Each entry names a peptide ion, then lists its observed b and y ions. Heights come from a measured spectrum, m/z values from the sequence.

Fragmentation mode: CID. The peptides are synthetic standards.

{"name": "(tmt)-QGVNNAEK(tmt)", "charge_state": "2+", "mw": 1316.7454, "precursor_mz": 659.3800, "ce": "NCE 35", "masses": [345.703, 358.229, 376.276, 415.250, 505.318, 514.319, 576.355, 628.362, 690.398, 742.405, 804.441, 813.442, 903.510, 942.484, 960.531], "heights": [4, 58, 65, 31, 27, 41, 28, 36, 24, 35, 62, 29, 16, 72, 100], "assignment": ["y4 2+", "b1", "y1", "b2", "y2", "b3", "y3", "b4", "y4", "b5", "y5", "b6", "y6", "b7", "y7"]}

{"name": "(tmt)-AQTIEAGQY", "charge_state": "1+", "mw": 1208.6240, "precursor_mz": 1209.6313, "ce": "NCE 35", "masses": [429.266, 530.314, 643.398, 772.440, 843.477, 900.499, 909.431, 1028.557], "heights": [14, 29, 40, 100, 73, 38, 1, 89], "assignment": ["b2", "b3", "b4", "b5", "b6", "b7", "y8", "b8"]}

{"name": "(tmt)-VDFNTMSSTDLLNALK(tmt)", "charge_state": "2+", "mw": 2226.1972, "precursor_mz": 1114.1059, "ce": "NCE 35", "masses": [329.239, 376.276, 444.266, 489.360, 560.397, 591.334, 674.440, 705.377, 761.921, 787.524, 806.425, 900.608, 937.465, 1015.635, 1024.497, 1203.715, 1212.577, 1290.747, 1327.604, 1421.787, 1440.688, 1522.835, 1553.772, 1636.878, 1667.815, 1738.852, 1783.946, 1851.936, 1898.973], "heights": [7, 35, 61, 20, 19, 12, 38, 24, 9, 22, 23, 100, 29, 15, 24, 23, 5, 42, 79, 18, 18, 13, 21, 11, 13, 10, 24, 13, 9], "assignment": ["b1", "y1", "b2", "y2", "y3", "b3", "y4", "b4", "y12 2+", "y5", "b5", "y6", "b6", "y7", "b7", "y9", "b9", "y10", "b10", "y11", "b11", "y12", "b12", "y13", "b13", "b14", "y14", "b15", "y15"]}

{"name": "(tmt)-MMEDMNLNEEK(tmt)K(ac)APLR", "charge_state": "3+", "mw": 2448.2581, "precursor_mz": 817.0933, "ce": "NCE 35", "masses": [313.703, 361.211, 385.256, 456.293, 492.251, 556.853, 621.294, 626.398, 678.396, 734.938, 736.321, 791.959, 857.480, 867.361, 912.441, 914.993, 979.514, 981.404, 983.656, 997.494, 1033.012, 1045.035, 1081.538, 1094.488, 1112.699, 1138.080, 1208.531, 1241.741, 1337.574, 1355.784, 1466.616, 1468.869], "heights": [1, 8, 8, 7, 26, 12, 17, 8, 10, 16, 58, 4, 100, 7, 15, 22, 11, 15, 14, 31, 44, 34, 4, 7, 6, 31, 3, 4, 6, 4, 5, 2], "assignment": ["y5 2+", "b1", "y3", "y4", "b2", "y7 2+", "b3", "y5", "y9 2+", "y10 2+", "b4", "y11 2+", "y12 2+", "b5", "b11 2+", "y13 2+", "y14 2+", "b6", "y6", "b12 2+", "b13 2+", "y15 2+", "b14 2+", "b7", "y7", "b15 2+", "b8", "y8", "b9", "y9", "b10", "y10"]}

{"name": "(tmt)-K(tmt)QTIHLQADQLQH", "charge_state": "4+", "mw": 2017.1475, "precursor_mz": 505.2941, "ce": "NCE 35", "masses": [156.077, 284.135, 356.175, 358.247, 393.925, 397.219, 408.771, 420.204, 436.612, 460.291, 465.313, 476.746, 477.916, 525.278, 533.842, 541.319, 545.275, 579.014, 590.384, 621.700, 640.305, 654.414, 689.932, 711.342, 747.446, 811.475, 839.401, 868.017, 929.618], "heights": [12, 1, 17, 1, 8, 2, 5, 1, 49, 18, 18, 10, 4, 3, 83, 100, 2, 45, 29, 74, 7, 10, 5, 20, 16, 22, 3, 15, 1], "assignment": ["y1", "y2", "y6 2+", "b2 2+", "b6 3+", "y3", "b3 2+", "y7 2+", "b7 3+", "b8 3+", "b4 2+", "y8 2+", "y12 3+", "y4", "b5 2+", "b10 3+", "y9 2+", "b11 3+", "b6 2+", "b12 3+", "y5", "b7 2+", "b8 2+", "y6", "b9 2+", "b10 2+", "y7", "b11 2+", "b4"]}

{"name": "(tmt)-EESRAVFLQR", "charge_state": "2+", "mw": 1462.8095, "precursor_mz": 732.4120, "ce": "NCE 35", "masses": [303.178, 331.703, 359.213, 416.262, 488.255, 524.785, 553.309, 563.330, 575.287, 581.327, 645.356, 662.398, 802.426, 889.537, 901.494, 976.569, 1048.562, 1105.611, 1161.646, 1289.705], "heights": [3, 9, 24, 6, 100, 9, 42, 15, 6, 15, 48, 12, 9, 3, 6, 33, 6, 6, 12, 48], "assignment": ["y2", "y5 2+", "b1", "y3", "b2", "b7 2+", "y9 2+", "y4", "b3", "b8 2+", "b9 2+", "y5", "b5", "y7", "b6", "y8", "b7", "y9", "b8", "b9"]}

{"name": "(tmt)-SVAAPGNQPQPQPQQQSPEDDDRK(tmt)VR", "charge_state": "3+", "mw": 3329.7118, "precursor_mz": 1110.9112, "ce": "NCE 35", "masses": [316.226, 317.202, 394.277, 416.271, 451.790, 487.308, 509.304, 558.345, 566.817, 631.445, 679.865, 787.546, 826.462, 902.573, 915.469, 954.521, 963.995, 1017.600, 1051.573, 1076.551, 1132.627, 1140.580, 1179.632, 1189.107, 1261.670, 1310.157, 1338.668, 1358.723, 1387.194, 1404.743, 1422.713, 1445.755, 1458.231, 1507.766, 1529.273, 1578.807, 1629.855, 1757.913, 1926.983, 1973.004], "heights": [4, 2, 40, 15, 25, 32, 39, 60, 4, 6, 9, 16, 15, 15, 2, 33, 20, 9, 2, 27, 3, 1, 19, 29, 4, 8, 12, 2, 100, 25, 7, 1, 34, 9, 3, 39, 5, 16, 1, 3], "assignment": ["y3 2+", "b1", "y4 2+", "b2", "y5 2+", "b3", "y6 2+", "b4", "y7 2+", "y3", "y9 2+", "y4", "b7", "y5", "y13 2+", "b8", "y14 2+", "y6", "b9", "y16 2+", "y7", "y17 2+", "b10", "y18 2+", "y8", "y20 2+", "y21 2+", "y9", "y22 2+", "b12", "y23 2+", "y10", "y24 2+", "y25 2+", "b24 2+", "b25 2+", "b14", "b15", "y14", "b17"]}

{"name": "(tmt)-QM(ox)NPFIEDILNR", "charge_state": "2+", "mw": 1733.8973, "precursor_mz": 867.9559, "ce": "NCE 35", "masses": [358.229, 515.330, 619.307, 630.357, 1105.555, 1116.605, 1220.582, 1230.648], "heights": [14, 100, 14, 29, 14, 43, 71, 14], "assignment": ["b1", "y4", "b3", "y5", "b7", "y9", "b8", "y10"]}

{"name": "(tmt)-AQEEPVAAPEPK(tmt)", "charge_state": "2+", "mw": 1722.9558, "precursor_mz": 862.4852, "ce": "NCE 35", "masses": [301.207, 376.276, 429.266, 473.328, 558.308, 583.835, 602.371, 687.351, 699.424, 770.461, 784.404, 841.498, 883.472, 940.567, 954.509, 1025.547, 1037.619, 1166.662, 1251.642, 1295.704, 1348.695, 1423.763], "heights": [4, 5, 7, 100, 20, 3, 2, 73, 79, 27, 9, 21, 23, 2, 43, 77, 58, 10, 70, 5, 1, 4], "assignment": ["b1", "y1", "b2", "y2", "b3", "y9 2+", "y3", "b4", "y4", "y5", "b5", "y6", "b6", "y7", "b7", "b8", "y8", "y9", "b10", "y10", "b11", "y11"]}

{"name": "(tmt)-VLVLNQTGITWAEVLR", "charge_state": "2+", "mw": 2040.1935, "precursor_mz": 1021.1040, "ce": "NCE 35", "masses": [329.239, 387.271, 442.323, 516.314, 541.391, 587.351, 654.475, 768.518, 773.430, 856.988, 874.478, 896.577, 987.562, 997.624, 1044.584, 1054.646, 1145.631, 1167.730, 1268.778, 1273.690, 1387.733, 1454.857, 1500.817, 1525.894, 1599.885, 1654.937, 1712.969, 1754.005, 1867.089], "heights": [40, 11, 82, 7, 94, 13, 56, 35, 21, 3, 45, 39, 11, 24, 48, 20, 60, 36, 18, 36, 98, 3, 100, 5, 46, 8, 51, 5, 8], "assignment": ["b1", "y3", "b2", "y4", "b3", "y5", "b4", "b5", "y6", "y15 2+", "y7", "b6", "y8", "b7", "y9", "b8", "y10", "b9", "b10", "y11", "y12", "b11", "y13", "b12", "y14", "b13", "y15", "b14", "b15"]}

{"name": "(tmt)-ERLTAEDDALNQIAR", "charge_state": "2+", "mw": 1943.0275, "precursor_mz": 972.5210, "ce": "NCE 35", "masses": [359.213, 487.299, 515.314, 522.780, 580.293, 601.342, 615.812, 628.398, 672.354, 714.426, 715.368, 729.446, 785.463, 793.405, 800.483, 849.947, 885.465, 900.490, 929.525, 1015.517, 1044.552, 1144.559, 1159.579, 1215.596, 1230.616, 1316.644, 1343.700, 1429.728, 1457.743, 1585.829, 1698.886, 1769.923], "heights": [4, 2, 4, 4, 8, 3, 1, 2, 5, 14, 2, 10, 100, 42, 3, 7, 10, 68, 15, 13, 65, 2, 67, 5, 2, 5, 3, 7, 3, 2, 2, 6], "assignment": ["b1", "y4", "b2", "b7 2+", "b8 2+", "y5", "b9 2+", "b3", "b10 2+", "y6", "y13 2+", "b4", "y7", "b12 2+", "b5", "b13 2+", "b14 2+", "y8", "b6", "y9", "b7", "y10", "b8", "y11", "b9", "y12", "b10", "y13", "b11", "y14", "b13", "b14"]}

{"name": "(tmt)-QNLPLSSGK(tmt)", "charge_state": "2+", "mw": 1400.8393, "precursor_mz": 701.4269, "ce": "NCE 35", "masses": [358.229, 376.276, 433.297, 472.272, 520.329, 585.356, 607.361, 682.409, 720.445, 795.493, 817.498, 882.525, 930.582, 969.557, 1026.578, 1044.625], "heights": [11, 3, 7, 32, 9, 56, 14, 3, 4, 8, 100, 5, 13, 4, 3, 24], "assignment": ["b1", "y1", "y2", "b2", "y3", "b3", "y4", "b4", "y5", "b5", "y6", "b6", "y7", "b7", "b8", "y8"]}

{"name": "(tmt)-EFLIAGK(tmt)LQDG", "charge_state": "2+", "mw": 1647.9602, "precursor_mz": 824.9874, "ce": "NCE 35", "masses": [359.213, 506.281, 572.350, 609.387, 619.365, 645.885, 665.929, 729.958, 732.449, 787.471, 789.467, 803.486, 846.488, 860.508, 917.525, 1030.609, 1143.693, 1217.766, 1290.762, 1330.850], "heights": [7, 11, 1, 17, 20, 1, 16, 22, 23, 100, 6, 25, 15, 3, 26, 12, 5, 2, 5, 1], "assignment": ["b1", "b2", "y9 2+", "b7 2+", "b3", "y10 2+", "b8 2+", "b9 2+", "b4", "b10 2+", "y5", "b5", "y6", "b6", "y7", "y8", "y9", "b7", "y10", "b8"]}